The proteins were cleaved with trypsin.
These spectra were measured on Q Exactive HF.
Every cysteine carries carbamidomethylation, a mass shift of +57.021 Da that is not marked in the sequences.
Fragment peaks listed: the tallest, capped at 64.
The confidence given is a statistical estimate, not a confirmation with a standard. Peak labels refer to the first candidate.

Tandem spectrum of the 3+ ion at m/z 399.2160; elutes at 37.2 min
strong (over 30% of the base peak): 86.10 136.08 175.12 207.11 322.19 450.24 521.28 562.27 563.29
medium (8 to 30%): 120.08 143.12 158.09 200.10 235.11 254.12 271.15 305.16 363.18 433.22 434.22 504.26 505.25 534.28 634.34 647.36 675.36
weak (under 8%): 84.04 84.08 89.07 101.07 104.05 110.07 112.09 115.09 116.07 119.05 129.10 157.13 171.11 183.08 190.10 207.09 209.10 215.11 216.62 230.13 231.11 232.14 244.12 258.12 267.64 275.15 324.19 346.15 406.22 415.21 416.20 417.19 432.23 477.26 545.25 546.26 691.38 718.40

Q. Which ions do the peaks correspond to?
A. {"y1": 175.12, "y2": 322.19, "y4": 521.28, "y6": 691.38, "b2": 271.15, "b3": 434.22, "b4": 505.25, "b5": 562.27, "b6": 675.36, "y1-NH3": 158.09, "y2-NH3": 305.16, "y3-H2O": 432.23, "y3-NH3": 433.22, "y4-NH3": 504.26, "b2-NH3": 254.12, "b3-H2O": 416.20, "b3-NH3": 417.19, "b5-NH3": 545.25, "a3": 406.22, "a4": 477.26, "a5": 534.28, "a6": 647.36, "int(GL-CO)": 143.12, "int(GL)": 171.11, "int(AQ)": 200.10, "int(YA-CO)": 207.11, "int(YA)": 235.11, "imm. Q-NH3": 84.04, "imm. L/I": 86.10, "imm. Q": 101.07, "imm. R-NH3": 112.09, "imm. F": 120.08, "imm. Y": 136.08}

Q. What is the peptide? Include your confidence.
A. NRYAGLAQFR
Conf.: 0.99

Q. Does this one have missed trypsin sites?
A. 1, namely after R2.

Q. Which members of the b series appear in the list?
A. b2, b3, b4, b5 and b6.

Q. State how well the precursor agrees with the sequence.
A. By calculation the m/z is 399.2159, which means an error of +0.3 ppm.